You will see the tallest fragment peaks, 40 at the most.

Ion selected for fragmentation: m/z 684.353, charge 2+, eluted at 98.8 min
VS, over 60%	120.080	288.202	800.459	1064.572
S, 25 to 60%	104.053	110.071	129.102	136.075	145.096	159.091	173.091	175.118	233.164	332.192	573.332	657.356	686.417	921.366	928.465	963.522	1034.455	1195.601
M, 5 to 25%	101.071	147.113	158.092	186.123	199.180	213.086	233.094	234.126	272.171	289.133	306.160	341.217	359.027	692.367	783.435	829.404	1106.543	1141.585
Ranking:
  TAMTYNLGLDLR (prob. 0.99)
PTMs: none
Share of listed intensity explained: 51%
Bonds covered: 8 of 11
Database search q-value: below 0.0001
From protein: glutamate dehydrogenase [NAD(P)(+)] (MEDL_31120, A0A8S3SAR2)
Protein's organism: Mytilus edulis
Order taken from the database: T1-A2, G8-D10
What each peak is: 104.05 M immonium, 136.08 Y immonium, 145.10 a2, 158.09 y1-NH3, 173.09 b2, 175.12 y1, 233.09 MT internal, 288.20 y2, 573.33 y5, 686.42 y6, 783.44 y7-NH3, 800.46 y7, 963.52 y8, 1064.57 y9, 1195.60 y10

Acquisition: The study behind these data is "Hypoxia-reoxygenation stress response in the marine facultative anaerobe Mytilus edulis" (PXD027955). Species of origin: Mytilus edulis. Digestion enzyme: trypsin. Instrument: Q Exactive.